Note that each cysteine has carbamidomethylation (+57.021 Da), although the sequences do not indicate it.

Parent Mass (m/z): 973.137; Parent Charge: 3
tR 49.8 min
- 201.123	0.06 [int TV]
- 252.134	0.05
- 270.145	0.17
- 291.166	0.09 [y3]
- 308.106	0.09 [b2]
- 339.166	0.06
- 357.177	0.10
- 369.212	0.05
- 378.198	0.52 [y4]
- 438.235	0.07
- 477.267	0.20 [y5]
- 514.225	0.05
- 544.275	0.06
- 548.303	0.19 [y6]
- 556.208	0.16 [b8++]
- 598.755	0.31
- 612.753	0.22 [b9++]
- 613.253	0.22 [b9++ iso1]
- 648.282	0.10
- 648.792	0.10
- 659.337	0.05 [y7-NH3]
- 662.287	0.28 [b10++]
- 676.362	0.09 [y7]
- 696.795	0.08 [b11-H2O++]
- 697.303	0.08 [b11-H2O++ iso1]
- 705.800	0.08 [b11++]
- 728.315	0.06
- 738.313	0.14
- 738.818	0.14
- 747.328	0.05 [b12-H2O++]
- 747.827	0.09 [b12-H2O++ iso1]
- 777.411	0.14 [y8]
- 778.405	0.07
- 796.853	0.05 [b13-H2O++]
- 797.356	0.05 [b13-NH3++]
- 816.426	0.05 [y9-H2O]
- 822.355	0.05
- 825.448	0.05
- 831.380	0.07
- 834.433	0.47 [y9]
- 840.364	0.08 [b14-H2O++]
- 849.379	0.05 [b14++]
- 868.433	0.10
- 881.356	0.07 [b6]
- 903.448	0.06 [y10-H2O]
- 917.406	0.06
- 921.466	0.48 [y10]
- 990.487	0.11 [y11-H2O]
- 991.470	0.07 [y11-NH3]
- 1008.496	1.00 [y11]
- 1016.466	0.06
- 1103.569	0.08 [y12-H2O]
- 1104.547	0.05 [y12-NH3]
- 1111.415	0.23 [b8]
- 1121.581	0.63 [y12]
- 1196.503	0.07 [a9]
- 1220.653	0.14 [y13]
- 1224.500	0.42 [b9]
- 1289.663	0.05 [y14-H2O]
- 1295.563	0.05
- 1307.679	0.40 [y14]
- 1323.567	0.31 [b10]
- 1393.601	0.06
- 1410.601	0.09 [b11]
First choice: FCKYEH(+15.99)DDIVSTVSVLSSGTQAVSGSK
Probability: 60%
Not ruled out: -

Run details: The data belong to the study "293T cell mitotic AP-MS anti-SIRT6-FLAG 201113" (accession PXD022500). The sample derives from Homo sapiens. Recorded for this sample: strain: HEK293T; material: cells; treatment: paclitaxel (mitotic arrest); time: mitosis; medium: DMEM with 10% fetal bovine serum; extract: anti-FLAG immunoprecipitation, in-gel digest. Proteins were proteolysed with trypsin. Instrument = Q Exactive HF; fragmentation = HCD.